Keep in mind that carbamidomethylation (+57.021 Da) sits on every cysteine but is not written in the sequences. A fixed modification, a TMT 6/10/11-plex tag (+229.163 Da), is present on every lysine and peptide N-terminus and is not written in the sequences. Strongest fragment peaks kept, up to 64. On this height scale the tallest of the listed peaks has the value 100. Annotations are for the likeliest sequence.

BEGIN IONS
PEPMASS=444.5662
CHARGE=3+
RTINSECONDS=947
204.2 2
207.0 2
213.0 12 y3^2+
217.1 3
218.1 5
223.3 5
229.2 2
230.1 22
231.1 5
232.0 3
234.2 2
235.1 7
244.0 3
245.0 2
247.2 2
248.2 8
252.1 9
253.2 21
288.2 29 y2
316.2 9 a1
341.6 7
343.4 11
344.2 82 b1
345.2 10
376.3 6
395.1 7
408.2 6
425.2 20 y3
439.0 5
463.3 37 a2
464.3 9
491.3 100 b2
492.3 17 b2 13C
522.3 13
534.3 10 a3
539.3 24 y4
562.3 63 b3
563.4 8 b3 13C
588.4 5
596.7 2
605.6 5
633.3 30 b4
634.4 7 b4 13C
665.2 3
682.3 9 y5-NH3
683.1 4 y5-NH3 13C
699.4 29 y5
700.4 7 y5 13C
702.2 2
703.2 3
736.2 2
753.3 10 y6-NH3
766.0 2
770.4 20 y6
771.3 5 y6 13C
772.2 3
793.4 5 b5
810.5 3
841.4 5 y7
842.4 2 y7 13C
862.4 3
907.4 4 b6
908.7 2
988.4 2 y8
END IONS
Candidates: {"NFAACNHLR": "99%"}
PTMs: only the fixed ones; Calculated monoisotopic mass: 1330.6767 Da; Explained intensity: 72%; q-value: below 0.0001; Residues the ladder does not order: L8-R9

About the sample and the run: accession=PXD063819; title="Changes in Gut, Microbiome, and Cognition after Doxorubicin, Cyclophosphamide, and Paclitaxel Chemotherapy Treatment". Taxon: Mus musculus. Digestion: trypsin. Spectra were acquired on Orbitrap Eclipse. Fragments were measured at unit resolution, so match them within 0.5 m/z.